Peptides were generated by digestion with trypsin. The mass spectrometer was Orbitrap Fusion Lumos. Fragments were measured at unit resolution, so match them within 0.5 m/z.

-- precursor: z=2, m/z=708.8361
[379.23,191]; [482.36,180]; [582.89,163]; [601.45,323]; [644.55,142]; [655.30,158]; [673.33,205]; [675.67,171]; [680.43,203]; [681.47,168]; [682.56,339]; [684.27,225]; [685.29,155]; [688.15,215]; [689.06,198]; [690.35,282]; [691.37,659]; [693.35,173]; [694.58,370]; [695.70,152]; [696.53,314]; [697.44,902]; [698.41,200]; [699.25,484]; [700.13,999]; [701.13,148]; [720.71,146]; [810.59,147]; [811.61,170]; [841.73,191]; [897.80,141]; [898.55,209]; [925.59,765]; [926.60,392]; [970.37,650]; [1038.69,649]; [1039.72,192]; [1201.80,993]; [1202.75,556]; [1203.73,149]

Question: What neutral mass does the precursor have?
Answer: 1415.658 Da, where the mass equals 2 times (m/z − 1.00728).

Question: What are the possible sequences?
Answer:
1) SQYIDISQGYDK | 0.99

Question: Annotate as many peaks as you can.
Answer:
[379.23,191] b3; [482.36,180] y4; [582.89,163] none; [601.45,323] y10++; [644.55,142] none; [655.30,158] none; [673.33,205] none; [675.67,171] none; [680.43,203] y6-NH3; [681.47,168] none; [682.56,339] none; [684.27,225] none; [685.29,155] none; [688.15,215] none; [689.06,198] none; [690.35,282] none; [691.37,659] none; [693.35,173] none; [694.58,370] none; [695.70,152] none; [696.53,314] none; [697.44,902] y6; [698.41,200] y6 isotope; [699.25,484] none; [700.13,999] prec-H2O++; [701.13,148] none; [720.71,146] none; [810.59,147] y7; [811.61,170] none; [841.73,191] none; [897.80,141] none; [898.55,209] none; [925.59,765] y8; [926.60,392] y8 isotope; [970.37,650] none; [1038.69,649] y9; [1039.72,192] y9 isotope; [1201.80,993] y10; [1202.75,556] y10 isotope; [1203.73,149] none

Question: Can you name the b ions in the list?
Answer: b3.